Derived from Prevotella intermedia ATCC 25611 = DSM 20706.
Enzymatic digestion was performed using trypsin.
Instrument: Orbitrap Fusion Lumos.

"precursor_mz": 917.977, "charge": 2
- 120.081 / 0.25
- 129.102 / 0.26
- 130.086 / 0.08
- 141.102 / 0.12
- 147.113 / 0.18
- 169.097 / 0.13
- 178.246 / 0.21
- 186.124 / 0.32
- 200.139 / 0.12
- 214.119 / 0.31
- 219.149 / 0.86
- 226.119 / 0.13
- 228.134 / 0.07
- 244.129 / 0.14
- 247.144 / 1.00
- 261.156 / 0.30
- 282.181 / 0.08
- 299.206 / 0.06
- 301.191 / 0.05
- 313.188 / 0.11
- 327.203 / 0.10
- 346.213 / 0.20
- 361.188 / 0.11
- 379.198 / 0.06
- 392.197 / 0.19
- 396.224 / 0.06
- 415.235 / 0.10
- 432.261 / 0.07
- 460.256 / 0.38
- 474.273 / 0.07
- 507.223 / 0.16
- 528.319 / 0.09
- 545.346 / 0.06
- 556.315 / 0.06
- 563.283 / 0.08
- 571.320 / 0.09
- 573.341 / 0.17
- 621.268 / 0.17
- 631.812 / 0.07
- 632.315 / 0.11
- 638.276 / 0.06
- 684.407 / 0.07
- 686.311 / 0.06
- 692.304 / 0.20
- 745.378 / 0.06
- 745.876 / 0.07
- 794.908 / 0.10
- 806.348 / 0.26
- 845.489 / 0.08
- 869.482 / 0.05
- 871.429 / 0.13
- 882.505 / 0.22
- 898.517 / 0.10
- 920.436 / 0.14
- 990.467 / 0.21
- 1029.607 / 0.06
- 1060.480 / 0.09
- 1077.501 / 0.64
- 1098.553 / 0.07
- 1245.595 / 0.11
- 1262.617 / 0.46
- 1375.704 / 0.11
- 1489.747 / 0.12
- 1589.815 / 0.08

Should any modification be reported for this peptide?
Yes, it is modified: carbamidomethylation on K6.

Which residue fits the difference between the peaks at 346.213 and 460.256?
The distance between the peaks is 114.043, which fits the residue mass of asparagine (N), 114.043.

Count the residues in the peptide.
Residues: 16.

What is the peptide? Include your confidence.
FVVNIK(+57.02)SALNANDMNK
How sure: 90%

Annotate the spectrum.
b2 at 247.144 | a2 at 219.149 | y10 at 1077.501 | y11 at 1262.617 | b4 at 460.256 | int. VN-CO at 186.124 | int. VN at 214.119 | y2 at 261.156 | y7 at 806.348 | y1-H2O at 129.102 | imm F at 120.081 | y9 at 990.467 | b3 at 346.213 | y6 at 692.304 | y3 at 392.197 | y1 at 147.113 | b5 at 573.341 | y5 at 621.268 | y4 at 507.223 | y2-NH3 at 244.129 | y13 at 1489.747 | int. NI-CO at 200.139 | y11-NH3 at 1245.595 | int. VVN at 313.188 | y12 at 1375.704 | y14++ at 794.908 | b8-H2O at 898.517 | int. VNI at 327.203 | y10-NH3 at 1060.480 | b7 at 845.489 | y1-NH3 at 130.086 | y13++ isotope at 745.876 | a4 at 432.261 | y11++ at 631.812 | int. NI at 228.134 | a5 at 545.346 | b5-NH3 at 556.315 | int. IK(+57.02) at 299.206 | b9 at 1029.607 | y13++ at 745.378